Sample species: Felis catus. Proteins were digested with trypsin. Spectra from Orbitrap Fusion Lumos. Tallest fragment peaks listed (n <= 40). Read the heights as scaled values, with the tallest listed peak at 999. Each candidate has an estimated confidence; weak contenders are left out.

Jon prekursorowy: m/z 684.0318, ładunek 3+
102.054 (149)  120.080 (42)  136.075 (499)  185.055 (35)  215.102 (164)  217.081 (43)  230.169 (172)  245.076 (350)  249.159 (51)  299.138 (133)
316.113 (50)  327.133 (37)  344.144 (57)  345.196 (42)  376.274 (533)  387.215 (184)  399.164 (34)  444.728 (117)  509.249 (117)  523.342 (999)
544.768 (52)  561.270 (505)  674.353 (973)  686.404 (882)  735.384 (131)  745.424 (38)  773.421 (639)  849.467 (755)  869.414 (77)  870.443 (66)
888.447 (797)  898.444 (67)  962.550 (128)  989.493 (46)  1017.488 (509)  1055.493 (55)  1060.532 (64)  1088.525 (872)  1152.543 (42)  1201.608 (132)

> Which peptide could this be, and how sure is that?
(+229.16)-DTDIVDEAIYYFK(+229.16) (99%)

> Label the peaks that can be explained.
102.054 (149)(E immonium)  120.080 (42)(F immonium)  136.075 (499)(Y immonium)  185.055 (35)(n/a)  215.102 (164)(internal-VD)  217.081 (43)(internal-TD)  230.169 (172)(tag ion)  245.076 (350)(internal-DE)  249.159 (51)(n/a)  299.138 (133)(internal-YY-CO)
316.113 (50)(internal-DEA)  327.133 (37)(internal-YY)  344.144 (57)(internal-VDE)  345.196 (42)(b1)  376.274 (533)(y1)  387.215 (184)(n/a)  399.164 (34)(n/a)  444.728 (117)(n/a)  509.249 (117)(n/a)  523.342 (999)(y2)
544.768 (52)(n/a)  561.270 (505)(b3)  674.353 (973)(b4)  686.404 (882)(y3)  735.384 (131)(n/a)  745.424 (38)(a5)  773.421 (639)(b5)  849.467 (755)(y4)  869.414 (77)(n/a)  870.443 (66)(b6-H2O)
888.447 (797)(b6)  898.444 (67)(n/a)  962.550 (128)(y5)  989.493 (46)(a7)  1017.488 (509)(b7)  1055.493 (55)(n/a)  1060.532 (64)(a8)  1088.525 (872)(b8)  1152.543 (42)(n/a)  1201.608 (132)(b9)